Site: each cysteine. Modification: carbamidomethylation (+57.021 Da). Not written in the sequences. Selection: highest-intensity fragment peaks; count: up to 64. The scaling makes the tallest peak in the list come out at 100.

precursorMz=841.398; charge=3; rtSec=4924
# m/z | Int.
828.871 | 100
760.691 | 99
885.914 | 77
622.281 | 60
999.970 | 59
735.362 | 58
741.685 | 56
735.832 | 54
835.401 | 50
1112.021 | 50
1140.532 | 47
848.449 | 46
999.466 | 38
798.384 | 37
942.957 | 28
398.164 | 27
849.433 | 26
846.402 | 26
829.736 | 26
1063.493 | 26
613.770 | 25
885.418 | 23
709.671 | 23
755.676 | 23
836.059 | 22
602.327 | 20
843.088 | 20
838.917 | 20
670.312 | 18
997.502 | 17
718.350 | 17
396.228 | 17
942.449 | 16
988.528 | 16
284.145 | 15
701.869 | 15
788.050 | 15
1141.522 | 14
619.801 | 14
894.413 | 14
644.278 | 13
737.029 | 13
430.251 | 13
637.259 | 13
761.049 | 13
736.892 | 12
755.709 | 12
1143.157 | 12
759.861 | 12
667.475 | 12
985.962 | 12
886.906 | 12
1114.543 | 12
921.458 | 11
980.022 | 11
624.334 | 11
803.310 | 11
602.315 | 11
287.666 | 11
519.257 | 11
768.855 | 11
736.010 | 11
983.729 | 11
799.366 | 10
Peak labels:
* 602.327 = y6
* 613.770 = y11 2+
* 670.312 = y12 2+ +L
* 735.832 = y13 2+ +M
* 828.871 = y14 2+ +W
* 885.418 = y15 2+ +L
* 999.466 = y17 2+ +DL
* 1063.493 = y18 2+ +Q
* 1112.021 = y19 2+ +P
* 741.685 = y19 3+
* 1140.532 = y20 2+ +G
* 760.691 = y20 3+
* 798.384 = y21 3+ +L
* 622.281 = b6-H2O
* 735.362 = b7-H2O
* 848.449 = b8-H2O
* 849.433 = b8-NH3
* 894.413 = b15-H2O 2+
* 835.401 = parent-H2O 3+
* 398.164 = GPQD internal
* 999.970 = y17 2+ isotope
Possible sequences:
1) ELGPQDLLWMLDHQEDGGEALR (firm)
Modifications: none
From protein: L-fucose kinase (FCSK, Q8N0W3)
Protein's organism: Homo sapiens
Precursor neutral mass: 2521.172 Da
Order not shown by the fragments: D6-L7, D12-D16, G17-R22

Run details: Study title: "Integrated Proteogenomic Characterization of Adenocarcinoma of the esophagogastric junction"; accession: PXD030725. The analysed material came from Homo sapiens. Recorded for this sample: material: esophagogastric junction tissue. The proteins had been digested by trypsin. Spectrometer: autoflex.